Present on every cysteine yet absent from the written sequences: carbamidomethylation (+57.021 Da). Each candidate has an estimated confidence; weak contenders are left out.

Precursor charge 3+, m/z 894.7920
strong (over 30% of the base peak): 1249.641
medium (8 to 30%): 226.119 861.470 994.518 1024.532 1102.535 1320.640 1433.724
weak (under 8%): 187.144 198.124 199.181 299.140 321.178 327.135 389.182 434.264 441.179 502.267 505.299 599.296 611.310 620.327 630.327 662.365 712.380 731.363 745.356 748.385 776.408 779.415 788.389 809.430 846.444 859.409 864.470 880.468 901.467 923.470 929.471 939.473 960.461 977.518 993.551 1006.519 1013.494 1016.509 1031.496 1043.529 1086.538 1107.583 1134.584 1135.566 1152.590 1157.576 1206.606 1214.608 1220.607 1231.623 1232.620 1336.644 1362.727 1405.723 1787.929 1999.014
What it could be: {"YYNPAIHTAAFALPQYLQDALSSK": "99%"}
PTMs: none | Bond coverage: 16 of 23 | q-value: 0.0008 | From protein: Polyamine aminopropyltransferase (speE, A0A7H8U8V0) | Organism: Enterobacter cloacae | Observed mass: 2681.354 Da
Explained peaks:
* 198.12 = internal PQ-CO
* 226.12 = internal PQ
* 299.14 = a2
* 321.18 = y3
* 327.14 = b2
* 389.18 = internal PQY
* 434.26 = y4
* 441.18 = b3
* 502.27 = internal LPQY
* 505.30 = y5
* 620.33 = y6
* 630.33 = internal PQYLQ
* 731.36 = y7-NH3
* 745.36 = internal PQYLQD
* 748.39 = y7
* 859.41 = b7
* 861.47 = y8
* 960.46 = b8
* 1006.52 = y9-H2O
* 1013.49 = b9-H2O
* 1024.53 = y9
* 1031.50 = b9
* 1102.54 = b10
* 1134.58 = y10-H2O
* 1135.57 = y10-NH3
* 1152.59 = y10
* 1232.62 = y11-NH3
* 1249.64 = y11
* 1320.64 = b12
* 1362.73 = y12
* 1405.72 = a13
* 1433.72 = b13

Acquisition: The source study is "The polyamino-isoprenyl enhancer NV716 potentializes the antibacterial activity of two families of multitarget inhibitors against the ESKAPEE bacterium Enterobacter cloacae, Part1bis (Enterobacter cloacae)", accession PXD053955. The sample was obtained from Enterobacter cloacae. Experimental condition: strain: ATCC 23355; material: cell lysate; extract: streptavidin enrichment of click-labelled proteins. Proteins were digested with trypsin. The data come from Q Exactive Plus. Processing: isotope clusters collapsed and converted to charge 1; other peaks left as measured.